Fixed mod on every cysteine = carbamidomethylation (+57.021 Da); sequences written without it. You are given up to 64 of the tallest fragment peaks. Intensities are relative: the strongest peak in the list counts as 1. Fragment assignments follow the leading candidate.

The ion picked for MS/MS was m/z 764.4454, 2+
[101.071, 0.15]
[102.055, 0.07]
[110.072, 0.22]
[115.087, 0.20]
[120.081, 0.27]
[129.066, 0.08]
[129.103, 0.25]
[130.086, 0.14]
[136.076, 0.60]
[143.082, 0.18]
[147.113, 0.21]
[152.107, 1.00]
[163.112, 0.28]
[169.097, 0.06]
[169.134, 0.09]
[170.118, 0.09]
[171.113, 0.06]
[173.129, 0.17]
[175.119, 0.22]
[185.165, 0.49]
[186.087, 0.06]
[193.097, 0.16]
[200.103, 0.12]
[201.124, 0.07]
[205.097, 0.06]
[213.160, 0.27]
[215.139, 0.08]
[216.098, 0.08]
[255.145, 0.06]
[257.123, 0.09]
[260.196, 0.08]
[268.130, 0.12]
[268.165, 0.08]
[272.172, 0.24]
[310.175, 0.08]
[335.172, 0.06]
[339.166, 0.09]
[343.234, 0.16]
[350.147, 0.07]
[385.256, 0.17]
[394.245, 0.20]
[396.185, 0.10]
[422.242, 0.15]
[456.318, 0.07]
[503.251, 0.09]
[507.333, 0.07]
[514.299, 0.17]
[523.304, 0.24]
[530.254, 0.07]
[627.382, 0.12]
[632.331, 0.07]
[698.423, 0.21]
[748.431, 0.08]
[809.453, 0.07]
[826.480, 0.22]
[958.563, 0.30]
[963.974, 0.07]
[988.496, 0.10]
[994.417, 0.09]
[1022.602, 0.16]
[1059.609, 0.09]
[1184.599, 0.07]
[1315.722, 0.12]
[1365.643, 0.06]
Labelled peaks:
immonium Q 101.071
immonium E 102.055
y1-H2O 129.103
y1-NH3 130.086
immonium Y 136.076
y1 147.113
a2 185.165
b2 213.160
internal AGQ 257.123
y2 343.234
y3 456.318
internal PLYE 503.251
y5 748.431
y7 958.563
y8 1059.609
y11 1315.722
Top candidate: IVAGQTPLYEIK[+68.0262]K [fairly confident, 90%]
Modified residues: crotonylation on K12 | Formula: C72H118N16O20 | Mass error: +3.5 ppm | Intensity explained: 32% | Bonds covered: 7 of 12 | Protein's organism: Escherichia coli

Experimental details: The analysed material came from Escherichia coli. Sample details: material: whole-cell protein; genotype: wild type; extract: crotonyl-lysine peptide enrichment. Digestion was done with trypsin. Spectra were acquired by HCD fragmentation; the instrument was Q Exactive.